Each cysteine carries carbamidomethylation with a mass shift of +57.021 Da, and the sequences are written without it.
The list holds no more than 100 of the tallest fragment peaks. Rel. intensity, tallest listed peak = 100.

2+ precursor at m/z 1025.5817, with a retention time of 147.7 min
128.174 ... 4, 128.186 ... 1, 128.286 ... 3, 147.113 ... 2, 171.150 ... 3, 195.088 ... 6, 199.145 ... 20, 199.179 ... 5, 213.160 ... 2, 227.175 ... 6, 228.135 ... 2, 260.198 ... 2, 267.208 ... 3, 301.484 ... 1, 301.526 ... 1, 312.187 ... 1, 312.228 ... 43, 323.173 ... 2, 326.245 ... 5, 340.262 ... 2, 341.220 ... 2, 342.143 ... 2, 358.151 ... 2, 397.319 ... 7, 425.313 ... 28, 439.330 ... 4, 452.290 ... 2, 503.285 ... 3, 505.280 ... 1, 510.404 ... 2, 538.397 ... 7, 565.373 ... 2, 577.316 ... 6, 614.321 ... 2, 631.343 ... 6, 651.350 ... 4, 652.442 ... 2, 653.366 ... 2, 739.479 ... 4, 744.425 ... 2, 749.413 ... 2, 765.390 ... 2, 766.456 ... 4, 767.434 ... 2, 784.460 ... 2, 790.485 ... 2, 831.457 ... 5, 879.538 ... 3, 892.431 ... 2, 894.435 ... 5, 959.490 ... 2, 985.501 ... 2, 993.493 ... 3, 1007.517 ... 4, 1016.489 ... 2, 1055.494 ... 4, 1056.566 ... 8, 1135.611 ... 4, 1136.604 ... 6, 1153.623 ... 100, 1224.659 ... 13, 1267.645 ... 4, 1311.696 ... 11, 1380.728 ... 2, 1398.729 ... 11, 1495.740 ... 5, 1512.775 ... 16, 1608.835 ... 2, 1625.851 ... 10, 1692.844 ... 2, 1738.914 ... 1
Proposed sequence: VVIIINSSAPPQSLQNELK (99%)
Chemical formula: C91H156N24O29; Error: +0.9 ppm; Share of listed intensity explained: 83%; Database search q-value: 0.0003; Observed mass: 2049.149 Da; Stretches of unproven order: P11-Q12, N16-E17
Fragment annotation: 147.113 is y1, 171.150 is a2, 199.145 is b2, 199.179 is internal-II-28, 213.160 is internal-VI, 227.175 is internal-II, 228.135 is internal-IN, 260.198 is y2, 312.228 is b3, 323.173 is internal-PPQ, 326.245 is internal-VII, 340.262 is internal-III, 341.220 is internal-IIN, 397.319 is a4, 425.313 is b4, 439.330 is internal-VIII, 503.285 is y4, 510.404 is a5, 538.397 is b5, 577.316 is y10^2, 614.321 is y5-17, 631.343 is y5, 651.350 is internal-PPQSLQ, 652.442 is b6, 739.479 is b7, 744.425 is y6, 831.457 is y7, 879.538 is b9-18, 1056.566 is y9, 1135.611 is y10-18, 1136.604 is y10-17, 1153.623 is y10, 1224.659 is y11, 1311.696 is y12, 1380.728 is y13-18, 1398.729 is y13, 1495.740 is y14-17, 1512.775 is y14, 1608.835 is y15-17, 1625.851 is y15

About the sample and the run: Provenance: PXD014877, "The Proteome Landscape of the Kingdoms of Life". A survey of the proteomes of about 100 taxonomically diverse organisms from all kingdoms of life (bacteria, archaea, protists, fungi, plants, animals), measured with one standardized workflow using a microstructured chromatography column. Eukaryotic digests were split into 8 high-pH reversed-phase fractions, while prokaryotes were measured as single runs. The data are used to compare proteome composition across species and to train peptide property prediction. Sample details: organism: Gallus gallus; fraction: high-pH fraction 7. For digestion, trypsin was used. Spectra were recorded on Q Exactive using HCD fragmentation.